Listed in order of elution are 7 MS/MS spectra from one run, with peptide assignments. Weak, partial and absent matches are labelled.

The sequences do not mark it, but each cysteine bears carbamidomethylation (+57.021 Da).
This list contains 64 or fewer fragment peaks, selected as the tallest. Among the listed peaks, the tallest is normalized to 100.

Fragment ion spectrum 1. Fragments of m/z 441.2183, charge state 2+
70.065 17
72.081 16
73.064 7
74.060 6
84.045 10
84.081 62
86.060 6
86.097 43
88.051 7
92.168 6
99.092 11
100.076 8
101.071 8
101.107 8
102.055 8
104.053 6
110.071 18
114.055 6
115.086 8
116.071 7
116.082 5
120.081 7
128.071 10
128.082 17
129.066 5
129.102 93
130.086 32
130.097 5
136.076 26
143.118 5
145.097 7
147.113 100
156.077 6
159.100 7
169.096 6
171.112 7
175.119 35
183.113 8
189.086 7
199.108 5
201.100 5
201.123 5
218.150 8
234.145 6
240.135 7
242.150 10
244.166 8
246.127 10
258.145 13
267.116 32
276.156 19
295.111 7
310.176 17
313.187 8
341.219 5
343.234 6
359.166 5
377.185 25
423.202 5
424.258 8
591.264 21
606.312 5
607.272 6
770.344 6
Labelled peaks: none made
Sequence: no reliable match

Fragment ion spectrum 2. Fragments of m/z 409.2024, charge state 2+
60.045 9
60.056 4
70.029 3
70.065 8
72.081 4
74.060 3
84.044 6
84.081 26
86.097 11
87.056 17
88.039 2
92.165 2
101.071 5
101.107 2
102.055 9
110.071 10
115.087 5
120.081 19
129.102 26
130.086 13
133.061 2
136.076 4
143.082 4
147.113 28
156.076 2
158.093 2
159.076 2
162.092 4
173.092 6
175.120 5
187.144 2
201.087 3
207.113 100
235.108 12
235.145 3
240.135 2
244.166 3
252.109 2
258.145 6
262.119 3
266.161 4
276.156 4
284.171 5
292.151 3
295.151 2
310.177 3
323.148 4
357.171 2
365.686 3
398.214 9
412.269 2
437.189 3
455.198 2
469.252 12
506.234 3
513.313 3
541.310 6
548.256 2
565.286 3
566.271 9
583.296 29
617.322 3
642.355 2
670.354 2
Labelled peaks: 147.113: y1+; 284.171: y2+; 398.214: y4+; 469.252: y5+; 583.296: y6+; 292.151: y6++; 365.686: y7++; 235.108: b2+; 129.102: y1-H2O+; 130.086: y1-NH3+; 266.161: y2-H2O+; 566.271: y6-NH3+; 357.171: y7-NH3++; 60.045: a1+; 207.113: a2+; 252.109: internal GGH; 262.119: internal FN; 323.148: internal AGGH; 84.081: imm K-NH3; 87.056: imm N; 101.107: imm K; 110.071: imm H; 120.081: imm F
Sequence: SFNAGGHK (99%)
Modified residues: none | Calculated monoisotopic mass: 816.3879 Da | Backbone bonds with an ion: 6 of 7

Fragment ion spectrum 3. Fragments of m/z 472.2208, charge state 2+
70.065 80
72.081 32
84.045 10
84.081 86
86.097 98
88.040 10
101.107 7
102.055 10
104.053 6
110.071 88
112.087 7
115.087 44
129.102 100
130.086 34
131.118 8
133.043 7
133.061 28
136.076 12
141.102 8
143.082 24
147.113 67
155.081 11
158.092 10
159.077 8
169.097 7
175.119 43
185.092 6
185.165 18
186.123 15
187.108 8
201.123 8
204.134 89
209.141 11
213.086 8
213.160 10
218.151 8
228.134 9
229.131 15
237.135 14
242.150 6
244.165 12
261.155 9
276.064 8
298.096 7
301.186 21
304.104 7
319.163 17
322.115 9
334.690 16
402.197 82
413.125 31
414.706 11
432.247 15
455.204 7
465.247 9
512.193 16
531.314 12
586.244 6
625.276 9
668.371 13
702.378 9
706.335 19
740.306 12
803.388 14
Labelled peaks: 147.113: y1+; 204.134: y2+; 319.163: y3+; 432.247: y4+; 531.314: y5+; 668.371: y6+; 334.690: y6++; 414.706: y7++; 276.064: b2+; 413.125: b3+; 512.193: b4+; 625.276: b5+; 740.306: b6+; 129.102: y1-H2O+; 130.086: y1-NH3+; 186.123: y2-H2O+; 187.108: y2-NH3+; 88.040: a1+; 185.165: internal VI-CO; 209.141: internal HV-CO; 213.160: internal VI; 237.135: internal HV; 298.096: internal CH; 465.247: internal HVID; 72.081: imm V; 84.081: imm K-NH3; 86.097: imm L/I; 101.107: imm K; 110.071: imm H; 133.043: imm C(cam)
Sequence: DCHVIDGK (99%)
Modified residues: only the fixed ones | Calculated monoisotopic mass: 942.4229 Da | Backbone bonds with an ion: 7 of 7

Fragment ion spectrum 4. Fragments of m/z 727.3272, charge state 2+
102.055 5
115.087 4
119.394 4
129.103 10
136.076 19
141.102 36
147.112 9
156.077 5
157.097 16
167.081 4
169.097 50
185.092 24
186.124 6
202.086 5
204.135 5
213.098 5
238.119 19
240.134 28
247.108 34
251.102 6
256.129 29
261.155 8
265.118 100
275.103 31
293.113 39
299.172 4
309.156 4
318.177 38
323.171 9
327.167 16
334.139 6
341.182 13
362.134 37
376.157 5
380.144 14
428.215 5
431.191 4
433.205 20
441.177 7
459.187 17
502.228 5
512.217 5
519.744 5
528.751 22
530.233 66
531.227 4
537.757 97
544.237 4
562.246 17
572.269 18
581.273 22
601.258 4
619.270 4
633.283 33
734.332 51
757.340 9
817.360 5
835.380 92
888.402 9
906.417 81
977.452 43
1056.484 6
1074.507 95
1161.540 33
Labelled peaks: none made
Sequence: no reliable match

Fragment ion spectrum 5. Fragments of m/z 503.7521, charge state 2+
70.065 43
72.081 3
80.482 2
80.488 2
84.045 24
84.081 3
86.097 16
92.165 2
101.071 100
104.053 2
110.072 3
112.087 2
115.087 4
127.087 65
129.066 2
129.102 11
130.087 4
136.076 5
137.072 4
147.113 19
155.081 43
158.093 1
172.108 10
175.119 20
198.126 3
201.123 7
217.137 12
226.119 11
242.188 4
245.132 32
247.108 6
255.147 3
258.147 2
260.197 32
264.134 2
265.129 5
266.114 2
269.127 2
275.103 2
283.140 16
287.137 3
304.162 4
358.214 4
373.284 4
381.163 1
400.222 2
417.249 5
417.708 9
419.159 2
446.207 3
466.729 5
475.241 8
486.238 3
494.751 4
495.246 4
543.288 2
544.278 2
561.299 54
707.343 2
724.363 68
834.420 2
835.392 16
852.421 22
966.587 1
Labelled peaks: 175.119: y1+; 304.162: y2+; 417.249: y3+; 561.299: y5+; 724.363: y6+; 852.421: y7+; 475.241: y8++; 155.081: b2+; 283.140: b3+; 446.207: b4+; 158.093: y1-NH3+; 287.137: y2-NH3+; 400.222: y3-NH3+; 543.288: y5-H2O+; 544.278: y5-NH3+; 707.343: y6-NH3+; 835.392: y7-NH3+; 417.708: y7-H2O++; 466.729: y8-NH3++; 137.072: b2-H2O+; 265.129: b3-H2O+; 266.114: b3-NH3+; 127.087: a2+; 255.147: a3+; 494.751: parent-H2O++; 198.126: internal PQ-CO; 201.123: internal SL; 226.119: internal PQ; 258.147: internal GSL; 70.065: imm P; 84.045: imm E-H2O; 86.097: imm L/I; 101.071: imm Q; 112.087: imm R-NH3; 136.076: imm Y
Sequence: GPQYGSLER (99%)
Modified residues: none | Calculated monoisotopic mass: 1005.4880 Da | Backbone bonds with an ion: 7 of 8

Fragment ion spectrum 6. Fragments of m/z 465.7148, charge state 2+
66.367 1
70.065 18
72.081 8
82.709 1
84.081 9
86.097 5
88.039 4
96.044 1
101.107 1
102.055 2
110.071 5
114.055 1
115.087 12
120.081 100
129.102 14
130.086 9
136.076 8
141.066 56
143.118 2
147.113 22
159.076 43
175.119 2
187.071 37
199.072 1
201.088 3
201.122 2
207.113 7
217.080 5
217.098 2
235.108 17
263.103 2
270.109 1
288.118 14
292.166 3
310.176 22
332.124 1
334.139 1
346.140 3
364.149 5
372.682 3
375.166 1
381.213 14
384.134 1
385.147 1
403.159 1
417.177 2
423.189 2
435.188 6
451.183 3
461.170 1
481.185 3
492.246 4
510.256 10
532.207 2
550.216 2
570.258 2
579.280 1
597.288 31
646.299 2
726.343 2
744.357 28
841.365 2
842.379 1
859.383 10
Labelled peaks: 147.113: y1+; 310.176: y2+; 381.213: y3+; 510.256: y4+; 597.288: y5+; 744.357: y6+; 372.682: y6++; 859.383: y7+; 187.071: b2+; 334.139: b3+; 550.216: b5+; 129.102: y1-H2O+; 130.086: y1-NH3+; 292.166: y2-H2O+; 492.246: y4-H2O+; 579.280: y5-H2O+; 726.343: y6-H2O+; 841.365: y7-H2O+; 403.159: b4-H2O+; 532.207: b5-H2O+; 159.076: a2+; 199.072: internal SE-H2O; 201.088: internal EA; 207.113: internal FS-CO; 217.080: internal SE; 217.098: internal FS-H2O; 235.108: internal FS; 263.103: internal DF; 270.109: internal SEA-H2O; 288.118: internal SEA; 346.140: internal FSE-H2O; 364.149: internal FSE; 435.188: internal FSEA; 451.183: internal SEAY; 84.081: imm K-NH3; 88.039: imm D; 101.107: imm K; 102.055: imm E; 120.081: imm F; 136.076: imm Y
Sequence: ADFSEAYK (99%)
Modified residues: none | Calculated monoisotopic mass: 929.4131 Da | Backbone bonds with an ion: 7 of 7

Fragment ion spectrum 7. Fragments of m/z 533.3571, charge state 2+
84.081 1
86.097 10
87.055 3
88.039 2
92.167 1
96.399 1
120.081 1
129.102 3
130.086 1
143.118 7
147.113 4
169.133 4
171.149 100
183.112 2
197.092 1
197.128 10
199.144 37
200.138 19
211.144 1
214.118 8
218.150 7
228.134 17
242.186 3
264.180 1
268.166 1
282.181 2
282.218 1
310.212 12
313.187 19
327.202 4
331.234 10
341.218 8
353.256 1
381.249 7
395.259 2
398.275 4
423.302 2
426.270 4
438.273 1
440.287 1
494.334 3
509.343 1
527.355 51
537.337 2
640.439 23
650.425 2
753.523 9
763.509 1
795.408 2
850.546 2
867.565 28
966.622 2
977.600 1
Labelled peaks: 147.113: y1+; 218.150: y2+; 331.234: y3+; 527.355: y5+; 264.180: y5++; 640.439: y6+; 753.523: y7+; 867.565: y8+; 199.144: b2+; 313.187: b3+; 426.270: b4+; 129.102: y1-H2O+; 130.086: y1-NH3+; 200.138: y2-H2O+; 850.546: y8-NH3+; 171.149: a2+; 398.275: a4+; 169.133: internal PV-CO; 197.128: internal PV; 211.144: internal IP; 214.118: internal VN; 228.134: internal NI; 310.212: internal IPV; 327.202: internal VNI; 341.218: internal NII; 381.249: internal PVIA; 438.273: internal NIIP; 440.287: internal VNII; 84.081: imm K-NH3; 86.097: imm L/I; 87.055: imm N
Sequence: VVNIIPVIAK (99%)
Modified residues: none | Calculated monoisotopic mass: 1064.6958 Da | Backbone bonds with an ion: 7 of 9

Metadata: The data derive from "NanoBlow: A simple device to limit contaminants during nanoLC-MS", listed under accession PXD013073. Sampled organism(s): Mus musculus. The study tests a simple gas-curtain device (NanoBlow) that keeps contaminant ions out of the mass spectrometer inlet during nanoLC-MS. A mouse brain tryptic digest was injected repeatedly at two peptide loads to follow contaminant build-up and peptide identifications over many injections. The sample: material: brain tryptic digest; dose: 500 ng peptide injected. The enzyme used for digestion was trypsin. Spectra were acquired by HCD fragmentation; the instrument was Q Exactive.